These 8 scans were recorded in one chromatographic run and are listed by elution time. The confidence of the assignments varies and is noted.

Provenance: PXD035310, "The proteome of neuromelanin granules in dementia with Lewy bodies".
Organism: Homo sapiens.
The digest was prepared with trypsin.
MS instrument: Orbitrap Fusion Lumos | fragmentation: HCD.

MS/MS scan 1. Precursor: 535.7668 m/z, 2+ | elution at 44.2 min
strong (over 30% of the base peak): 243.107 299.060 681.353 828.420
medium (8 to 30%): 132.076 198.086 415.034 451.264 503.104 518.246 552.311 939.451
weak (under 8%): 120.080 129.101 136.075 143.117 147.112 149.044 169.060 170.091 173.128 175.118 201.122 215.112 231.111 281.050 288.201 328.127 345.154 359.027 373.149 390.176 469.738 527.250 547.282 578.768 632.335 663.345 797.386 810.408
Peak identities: y1 +R 175.118; y2 +L 288.201; y3 +Y 451.264; y4 +T 552.311; y5 +E 681.353; y6 +F 828.420; b2 +(cam)-GQ 243.107; b3 +F 390.176; y5-H2O 663.345; y6-H2O 810.408; y7-NH3 939.451; y7-H2O²⁺ 469.738; b3-NH3 373.149; a2 215.112; precursor-NH3²⁺ 527.250; immonium F 120.080; immonium Y 136.075
Leading candidate: (cam)-GQFETYLR 70%

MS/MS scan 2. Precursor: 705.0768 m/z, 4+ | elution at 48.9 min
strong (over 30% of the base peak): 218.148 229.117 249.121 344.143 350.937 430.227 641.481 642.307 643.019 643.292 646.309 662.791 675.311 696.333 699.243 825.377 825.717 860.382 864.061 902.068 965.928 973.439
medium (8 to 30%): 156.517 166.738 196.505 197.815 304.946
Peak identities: none made
Leading candidate: unidentified

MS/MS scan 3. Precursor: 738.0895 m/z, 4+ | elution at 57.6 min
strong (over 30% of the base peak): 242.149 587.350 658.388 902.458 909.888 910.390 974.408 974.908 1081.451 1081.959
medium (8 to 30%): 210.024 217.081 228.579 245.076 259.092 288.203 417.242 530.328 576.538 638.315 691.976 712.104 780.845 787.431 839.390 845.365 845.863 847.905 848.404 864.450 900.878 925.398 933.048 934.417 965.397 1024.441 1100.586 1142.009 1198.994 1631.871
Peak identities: y2 +LR 288.203; y3 +E 417.242; y4 +L 530.328; y5 +G 587.350; y6 +A 658.388; y7 +E 787.431; y8 +D 902.458; y18²⁺ 1081.959; b12²⁺ 780.845; b13²⁺ +E 845.365; b14²⁺ +E 909.888; b15²⁺ +E 974.408; b17²⁺ +VD 1081.451; b14-H2O²⁺ 900.878; b15-H2O²⁺ 965.397; int. DE-CO 217.081; int. AGL 242.149; int. DE 245.076; int. EE 259.092; b13²⁺ isotope 845.863; b14²⁺ isotope 910.390; b15²⁺ isotope 974.908
Leading candidate: VRLEC(cam)KEEEEEEEEEVDEAGLELR isolated at M+1 99%
Share of listed intensity explained: 72%; Source protein: NAC-alpha domain-containing protein 1 (NACAD, O15069); Taxon: Homo sapiens

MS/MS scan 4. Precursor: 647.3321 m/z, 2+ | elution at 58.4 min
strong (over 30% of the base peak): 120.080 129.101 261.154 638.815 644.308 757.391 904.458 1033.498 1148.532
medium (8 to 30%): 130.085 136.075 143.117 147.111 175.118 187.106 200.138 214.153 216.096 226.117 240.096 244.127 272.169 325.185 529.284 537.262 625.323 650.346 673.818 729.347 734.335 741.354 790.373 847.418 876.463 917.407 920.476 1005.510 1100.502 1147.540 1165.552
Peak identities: y1 +K 147.111; y2 +N 261.154; y4 +FE 537.262; y5 +L 650.346; b4 529.284; b5 +D 644.308; b6 +L 757.391; b7 +F 904.458; b8 +E 1033.498; b9 +N 1147.540; y1-H2O 129.101; y1-NH3 130.085; y2-NH3 244.127; a7 876.463; a8 1005.510; precursor-NH3²⁺ 638.815; immonium F 120.080
Leading candidate: (cam)-RAPFDLFENK 65%

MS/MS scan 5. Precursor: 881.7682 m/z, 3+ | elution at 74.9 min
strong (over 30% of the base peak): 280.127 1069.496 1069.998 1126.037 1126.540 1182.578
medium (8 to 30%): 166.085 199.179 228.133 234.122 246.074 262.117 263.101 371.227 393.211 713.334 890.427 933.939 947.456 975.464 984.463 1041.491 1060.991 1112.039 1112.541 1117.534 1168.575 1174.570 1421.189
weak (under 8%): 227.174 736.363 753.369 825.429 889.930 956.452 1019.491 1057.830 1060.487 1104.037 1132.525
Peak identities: y1 +F 166.085; y2 +N 280.127; y3 +I 393.211; b3 +KIE 371.227; b7 825.429; b11 1168.575; b17²⁺ 889.930; b21²⁺ 1069.496; b22²⁺ +L 1126.037; b23²⁺ +I 1182.578; y2-H2O 262.117; y2-NH3 263.101; b21-H2O²⁺ 1060.487; b21-NH3²⁺ 1060.991; b22-NH3²⁺ 1117.534; b21²⁺ isotope 1069.998; b22²⁺ isotope 1126.540
Leading candidate: KIEPELDGSAQVTSHDASTNGLINF 90%
Share of listed intensity explained: 63%; Source protein: Glucose-6-phosphate isomerase (GPI, P06744); Taxon: Homo sapiens; Peptide ends: one end was not made by the enzyme

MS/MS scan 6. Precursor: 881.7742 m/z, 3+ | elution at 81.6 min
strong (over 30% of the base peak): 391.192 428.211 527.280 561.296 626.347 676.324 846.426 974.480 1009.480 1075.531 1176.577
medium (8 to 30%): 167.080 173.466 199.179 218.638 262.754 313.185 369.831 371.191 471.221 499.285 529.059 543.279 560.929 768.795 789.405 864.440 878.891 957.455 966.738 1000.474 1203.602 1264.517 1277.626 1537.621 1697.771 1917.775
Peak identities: y3 +SER 391.192; y5 +GL 561.296; y6 +D 676.324; y7 +L 789.405; y8 +G 846.426; y9 +Q 974.480; y10 +T 1075.531; y11 +T 1176.577; y12 +T 1277.626; y20²⁺ 1009.480; b3 +VDK(fo) 371.191; b4 +G 428.211; b5 +V 527.280; b6 +V 626.347; y9-NH3 957.455; y20-H2O²⁺ 1000.474; a5 499.285; int. K(fo)GV 313.185
Leading candidate: VDK(fo)GVVPLAGTDGETTTQGLDGLSER 70%; or (fo)-VDKGVVPLAGTDGETTTQGLDGLSER 20%
The fragments leave the site open.
Source protein: Fructose-bisphosphate aldolase C (ALDOC, P09972); Taxon: Homo sapiens

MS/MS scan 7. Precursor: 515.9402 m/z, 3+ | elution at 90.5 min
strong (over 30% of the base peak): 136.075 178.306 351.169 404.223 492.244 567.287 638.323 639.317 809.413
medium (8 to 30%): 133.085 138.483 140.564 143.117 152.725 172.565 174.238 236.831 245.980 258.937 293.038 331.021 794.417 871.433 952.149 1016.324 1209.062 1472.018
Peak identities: y4 404.223; y5 +Y 567.287; y6 +A 638.323; y8 +GV 794.417; b4 492.244; b5 +F 639.317; b7 +LG 809.413; a3 351.169; immonium Y 136.075
Leading candidate: (cam)-YSALFLGVAYGATR 75%

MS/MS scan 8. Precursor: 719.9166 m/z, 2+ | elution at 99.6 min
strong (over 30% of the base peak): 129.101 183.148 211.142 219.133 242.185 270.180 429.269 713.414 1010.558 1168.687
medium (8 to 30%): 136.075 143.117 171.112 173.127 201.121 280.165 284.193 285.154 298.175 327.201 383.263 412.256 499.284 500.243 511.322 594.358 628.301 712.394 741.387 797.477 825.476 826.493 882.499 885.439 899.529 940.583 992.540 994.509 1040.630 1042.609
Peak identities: y2 +SL 219.133; y4 +PL 429.269; b2 +VA 171.112; b3 +V 270.180; b4 +L 383.263; b6 +GA 511.322; b9 +SGG 712.394; b10 +I 825.476; b11 +G 882.499; b12 +Q 1010.558; y2-H2O 201.121; b12-H2O 992.540; a2 143.117; a3 242.185; int. PL-CO 183.148; int. PL 211.142; int. PLS-H2O 280.165; int. AVL 284.193; int. GGIG 285.154; int. PLS 298.175
Leading candidate: VAVLGASGGIGQPLSL 99%
Share of listed intensity explained: 62%; Source protein: Malate dehydrogenase, mitochondrial (MDH2, P40926); Taxon: Homo sapiens; Peptide ends: one end was not made by the enzyme